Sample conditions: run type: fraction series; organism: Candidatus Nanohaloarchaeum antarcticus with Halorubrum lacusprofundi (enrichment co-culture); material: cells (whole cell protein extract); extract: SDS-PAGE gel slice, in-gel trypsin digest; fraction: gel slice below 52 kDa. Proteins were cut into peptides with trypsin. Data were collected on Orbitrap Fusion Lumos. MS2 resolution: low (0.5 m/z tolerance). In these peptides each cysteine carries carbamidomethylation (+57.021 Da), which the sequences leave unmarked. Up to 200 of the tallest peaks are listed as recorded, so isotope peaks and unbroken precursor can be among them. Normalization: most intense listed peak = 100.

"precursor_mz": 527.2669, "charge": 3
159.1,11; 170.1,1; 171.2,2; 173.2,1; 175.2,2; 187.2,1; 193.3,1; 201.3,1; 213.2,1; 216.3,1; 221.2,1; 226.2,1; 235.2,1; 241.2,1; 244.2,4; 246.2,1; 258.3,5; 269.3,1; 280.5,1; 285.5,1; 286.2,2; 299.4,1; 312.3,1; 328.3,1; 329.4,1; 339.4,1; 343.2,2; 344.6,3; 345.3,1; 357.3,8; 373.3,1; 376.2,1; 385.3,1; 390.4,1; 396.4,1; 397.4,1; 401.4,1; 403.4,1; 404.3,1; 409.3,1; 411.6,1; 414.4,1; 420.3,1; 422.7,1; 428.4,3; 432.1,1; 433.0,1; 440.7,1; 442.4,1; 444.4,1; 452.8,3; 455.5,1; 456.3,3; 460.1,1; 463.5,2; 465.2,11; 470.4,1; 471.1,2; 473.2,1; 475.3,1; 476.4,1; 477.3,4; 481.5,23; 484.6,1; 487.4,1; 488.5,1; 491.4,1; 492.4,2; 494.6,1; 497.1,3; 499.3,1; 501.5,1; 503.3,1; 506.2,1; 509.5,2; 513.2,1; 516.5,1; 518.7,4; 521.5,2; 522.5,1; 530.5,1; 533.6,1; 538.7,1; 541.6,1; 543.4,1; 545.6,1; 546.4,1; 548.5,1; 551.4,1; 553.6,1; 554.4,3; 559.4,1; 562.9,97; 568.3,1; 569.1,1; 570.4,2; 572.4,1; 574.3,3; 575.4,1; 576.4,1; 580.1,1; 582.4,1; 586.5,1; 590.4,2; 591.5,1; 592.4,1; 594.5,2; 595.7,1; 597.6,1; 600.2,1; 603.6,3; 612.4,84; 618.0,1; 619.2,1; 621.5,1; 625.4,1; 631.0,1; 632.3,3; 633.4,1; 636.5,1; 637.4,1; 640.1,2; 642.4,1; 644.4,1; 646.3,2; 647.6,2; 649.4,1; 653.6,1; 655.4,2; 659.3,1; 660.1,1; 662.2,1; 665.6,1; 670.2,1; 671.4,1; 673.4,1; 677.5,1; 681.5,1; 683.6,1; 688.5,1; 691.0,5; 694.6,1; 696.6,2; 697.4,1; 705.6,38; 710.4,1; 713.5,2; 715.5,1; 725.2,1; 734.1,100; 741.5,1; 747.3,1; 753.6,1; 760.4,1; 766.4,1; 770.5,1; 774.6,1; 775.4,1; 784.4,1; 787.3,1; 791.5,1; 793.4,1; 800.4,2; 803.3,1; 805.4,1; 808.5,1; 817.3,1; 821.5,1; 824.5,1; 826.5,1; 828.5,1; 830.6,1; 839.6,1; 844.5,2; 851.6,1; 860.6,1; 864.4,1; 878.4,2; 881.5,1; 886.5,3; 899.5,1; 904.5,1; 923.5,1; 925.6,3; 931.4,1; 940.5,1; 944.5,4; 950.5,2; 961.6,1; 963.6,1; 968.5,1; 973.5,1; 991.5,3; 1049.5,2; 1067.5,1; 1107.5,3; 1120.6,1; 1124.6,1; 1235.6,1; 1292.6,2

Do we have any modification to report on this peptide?
No, there is none to report.

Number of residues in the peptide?
Residue count: 13.

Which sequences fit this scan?
LGWVYGSEERVER [confident, 99%]

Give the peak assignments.
159.1 W immonium
175.2 y1
344.6 y5²⁺
357.3 b3
428.4 a4
452.8 y7²⁺
456.3 b4
481.5 y8²⁺
521.5 precursor-H2O³⁺
562.9 y9²⁺
612.4 y10²⁺
705.6 y11²⁺
734.1 y12²⁺
800.4 y6-NH3
886.5 y7-H2O
944.5 y8-NH3
1107.5 y9-NH3

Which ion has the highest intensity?
The peak at m/z 734.1 is the ion y12²⁺, which here means the last 12 residues (GWVYGSEERVER), charge 2+.